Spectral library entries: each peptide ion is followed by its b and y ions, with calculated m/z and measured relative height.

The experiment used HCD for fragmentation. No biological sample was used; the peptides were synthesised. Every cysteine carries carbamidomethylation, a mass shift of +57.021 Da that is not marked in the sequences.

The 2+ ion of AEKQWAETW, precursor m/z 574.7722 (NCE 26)
201.087,241 b2
205.097,848 y1
306.145,999 y2
329.182,43 b3
357.682,12 b6^2
422.203,67 b7^2
435.187,85 y3
457.241,156 b4
472.727,125 b8^2
506.225,98 y4
539.254,14 y8^2
643.320,382 b5
692.304,65 y5
714.357,241 b6
820.362,31 y6
843.400,429 b7
944.447,443 b8
948.457,279 y7
1077.500,17 y8

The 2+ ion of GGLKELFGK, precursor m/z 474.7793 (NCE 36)
115.050,44 b2
147.113,450 y1
204.134,999 y2
228.134,86 b3
351.203,641 y3
356.229,112 b4
361.216,120 y6^2
417.758,62 y7^2
446.269,123 y8^2
464.287,338 y4
485.272,383 b5
593.329,659 y5
598.356,397 b6
721.424,528 y6
745.424,76 b7
802.446,35 b8
834.508,40 y7
891.530,5 y8

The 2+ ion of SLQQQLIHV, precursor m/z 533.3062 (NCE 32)
118.086,23 y1
201.123,387 b2
255.145,999 y2
329.182,129 b3
368.229,361 y3
433.248,82 y7^2
457.241,42 b4
481.313,281 y4
489.790,29 y8^2
585.299,32 b5
609.372,237 y5
698.383,19 b6
737.430,291 y6
865.489,340 y7

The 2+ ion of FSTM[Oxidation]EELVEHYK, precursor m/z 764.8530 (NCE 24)
147.113,116 y1
235.108,97 b2
310.176,248 y2
336.155,49 b3
447.235,259 y3
483.191,74 b4
576.278,426 y4
597.279,222 y9^2
610.269,43 b10^2
612.233,80 b5
647.803,999 y10^2
675.346,327 y5
691.319,503 y11^2
741.276,91 b6
788.430,291 y6
854.360,81 b7
917.473,256 y7
953.428,81 b8
1046.515,333 y8
1082.471,35 b9
1193.551,146 y9
1219.530,91 b10
1294.598,120 y10
1381.630,37 y11
1382.593,79 b11

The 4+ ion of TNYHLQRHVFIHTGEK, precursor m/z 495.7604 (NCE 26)
147.113,128 y1
216.098,246 b2
286.145,58 y5^2
333.177,64 y3
416.222,31 y7^2
434.225,258 y4
451.246,31 y11^3
465.756,28 y8^2
488.941,134 y12^3
516.272,117 b12^3
525.765,78 b8^2
534.285,30 y9^2
534.627,472 y13^3
549.955,35 b13^3
571.283,170 y5
575.299,89 b9^2
588.981,999 y14^3
611.976,228 b15^3
626.996,394 y15^3
629.304,68 b5
648.833,202 b10^2
684.367,45 y6
705.375,202 b11^2
732.907,178 y12^2
773.905,34 b12^2
831.436,63 y7

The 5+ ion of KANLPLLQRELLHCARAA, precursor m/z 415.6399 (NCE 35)
161.092,44 y2
200.139,133 b2
274.634,31 y5^2
314.182,889 b3
317.193,77 y3
343.164,667 y6^2
388.230,283 y4
399.706,67 y7^2
426.263,52 b11^3
427.266,526 b4
442.235,127 y11^3
456.248,119 y8^2
479.930,763 y12^3
517.624,648 y13^3
524.319,111 b5
548.261,999 y5
549.975,601 y14^3
598.819,91 y10^2
662.849,285 y11^2
685.320,471 y6
719.391,816 y12^2
775.933,445 y13^2
798.404,79 y7
911.488,30 y8

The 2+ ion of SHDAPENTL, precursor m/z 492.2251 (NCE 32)
132.102,249 y1
225.098,476 b2
233.150,287 y2
254.611,81 b5^2
319.132,37 b6^2
340.125,363 b3
376.154,25 b7^2
411.162,999 b4
426.678,64 b8^2
508.215,129 b5
637.258,425 b6
751.301,337 b7
852.348,74 b8